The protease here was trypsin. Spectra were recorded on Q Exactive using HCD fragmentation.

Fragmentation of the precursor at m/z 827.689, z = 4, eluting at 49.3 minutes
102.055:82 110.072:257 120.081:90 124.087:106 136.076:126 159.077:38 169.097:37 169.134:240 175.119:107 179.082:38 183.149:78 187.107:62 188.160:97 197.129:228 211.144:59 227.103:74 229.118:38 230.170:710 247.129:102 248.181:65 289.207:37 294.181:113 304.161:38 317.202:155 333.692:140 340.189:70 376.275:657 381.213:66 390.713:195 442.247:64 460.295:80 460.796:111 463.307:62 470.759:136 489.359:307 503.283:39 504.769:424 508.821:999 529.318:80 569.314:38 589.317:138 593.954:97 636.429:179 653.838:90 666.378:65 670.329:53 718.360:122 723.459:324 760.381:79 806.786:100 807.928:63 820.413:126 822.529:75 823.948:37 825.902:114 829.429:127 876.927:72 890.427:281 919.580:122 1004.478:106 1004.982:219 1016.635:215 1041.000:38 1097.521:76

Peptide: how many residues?
25 residues long.

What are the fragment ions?
376.275 y1 +K(tmt) | 489.359 y2 +L | 636.429 y3 +F | 723.459 y4 +S | 822.529 y5 +V | 919.580 y6 +P | 460.295 y6++ | 1016.635 y7 +P | 508.821 y7++ | 317.202 b1 +(tmt)-S | 340.189 b4++ +PHQ | 589.317 b8++ | 653.838 b9++ +E | 718.360 b10++ +E | 825.902 b12++ +TN | 890.427 b13++ +E | 593.954 b13+++ | 1004.478 b15++ +LD | 289.207 a1 | 169.097 int(VS-H2O) | 169.134 int(VP-CO) | 187.107 int(VS) | 197.129 int(VP) | 229.118 int(LD) | 294.181 int(VPP) | 381.213 int(PPVS) | 102.055 immonium E | 110.072 immonium H | 120.081 immonium F | 230.170 whole tag | 1004.982 b15++ 13C

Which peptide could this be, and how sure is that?
1. (tmt)-SPHQNRLDEETNELDANVPPVSFLK(tmt) (prob. 0.99)